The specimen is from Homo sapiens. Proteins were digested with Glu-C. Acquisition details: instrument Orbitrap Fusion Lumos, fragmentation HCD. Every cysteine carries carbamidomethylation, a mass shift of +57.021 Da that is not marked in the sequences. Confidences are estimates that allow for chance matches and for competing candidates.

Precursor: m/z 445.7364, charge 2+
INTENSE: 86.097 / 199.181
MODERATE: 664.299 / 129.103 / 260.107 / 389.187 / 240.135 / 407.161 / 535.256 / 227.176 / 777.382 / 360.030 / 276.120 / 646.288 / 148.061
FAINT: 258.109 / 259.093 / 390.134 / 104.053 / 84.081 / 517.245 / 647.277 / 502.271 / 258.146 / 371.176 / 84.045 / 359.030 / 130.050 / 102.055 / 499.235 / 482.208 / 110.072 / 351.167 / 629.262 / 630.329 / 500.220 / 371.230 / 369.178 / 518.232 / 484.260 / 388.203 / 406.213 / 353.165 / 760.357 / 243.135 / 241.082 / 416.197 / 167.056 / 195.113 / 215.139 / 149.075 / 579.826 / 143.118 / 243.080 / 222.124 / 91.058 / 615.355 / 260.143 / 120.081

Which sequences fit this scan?
LIEKMQE, very strong

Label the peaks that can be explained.
148.061 = y1, 276.120 = y2, 407.161 = y3, 535.256 = y4, 664.299 = y5, 777.382 = y6, 227.176 = b2, 615.355 = b5, 130.050 = y1-H2O, 258.109 = y2-H2O, 259.093 = y2-NH3, 390.134 = y3-NH3, 517.245 = y4-H2O, 518.232 = y4-NH3, 646.288 = y5-H2O, 647.277 = y5-NH3, 760.357 = y6-NH3, 199.181 = a2, 215.139 = int. IE-CO, 240.135 = int. EK-H2O, 243.135 = int. IE, 258.146 = int. EK, 260.107 = int. MQ, 260.143 = int. KM, 371.176 = int. EKM-H2O, 371.230 = int. IEK, 388.203 = int. KMQ, 389.187 = int. EKM, 502.271 = int. IEKM, 84.045 = immonium E-H2O, 84.081 = immonium K-NH3, 86.097 = immonium L/I, 102.055 = immonium E, 104.053 = immonium M

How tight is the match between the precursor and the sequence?
The error is +0.4 ppm relative to the theoretical m/z of 445.7362.

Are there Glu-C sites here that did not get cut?
Missed sites: 1, after E3.

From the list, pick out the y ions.
y1, y2, y3, y4, y5 and y6.

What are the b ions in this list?
b2 and b5.